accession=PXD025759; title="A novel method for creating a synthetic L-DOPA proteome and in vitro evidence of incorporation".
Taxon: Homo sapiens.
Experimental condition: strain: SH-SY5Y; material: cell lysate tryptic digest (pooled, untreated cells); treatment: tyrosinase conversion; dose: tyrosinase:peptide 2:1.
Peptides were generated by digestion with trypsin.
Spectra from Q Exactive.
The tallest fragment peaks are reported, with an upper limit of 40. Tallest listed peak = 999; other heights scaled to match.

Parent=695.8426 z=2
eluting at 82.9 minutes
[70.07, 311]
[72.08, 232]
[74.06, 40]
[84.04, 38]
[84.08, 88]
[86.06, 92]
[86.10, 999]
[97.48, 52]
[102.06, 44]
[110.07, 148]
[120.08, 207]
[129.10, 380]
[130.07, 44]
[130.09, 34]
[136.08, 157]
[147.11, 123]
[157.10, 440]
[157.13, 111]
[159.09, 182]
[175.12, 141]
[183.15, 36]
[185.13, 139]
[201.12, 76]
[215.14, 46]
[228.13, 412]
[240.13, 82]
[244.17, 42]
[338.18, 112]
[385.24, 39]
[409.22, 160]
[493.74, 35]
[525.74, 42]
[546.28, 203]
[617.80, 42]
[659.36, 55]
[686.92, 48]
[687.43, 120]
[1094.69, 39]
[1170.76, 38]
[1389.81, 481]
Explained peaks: 175.12: y1 +R, 338.18: y2 +Y, 409.22: y3 +A, 546.28: y4 +H, 659.36: y5 +I, 525.74: y8^2 +DM(+15.99)E, 617.80: y10^2 +AL, 157.10: b1 +(+43.01)-L, 228.13: b2 +A, 493.74: y8-CH4SO^2, 129.10: a1, 157.13: internal AL-CO, 185.13: internal AL, 84.04: imm(E-H2O), 86.10: imm(L/I), 102.06: imm(E), 110.07: imm(H), 136.08: imm(Y)
Candidates, best first:
1. (+43.01)-LALDM(+15.99)EIHAYR [good]
Modifications: carbamylation on the N-terminus and oxidation on M5
Chemical formula: C60H95N17O19S
Theoretical neutral mass: 1389.6711 Da
Explained intensity: 60%
Protein: Prelamin-A/C (LMNA, P02545)
Protein's organism: Homo sapiens
Neutral mass: 1389.671 Da
Residues the ladder does not order: D4-E6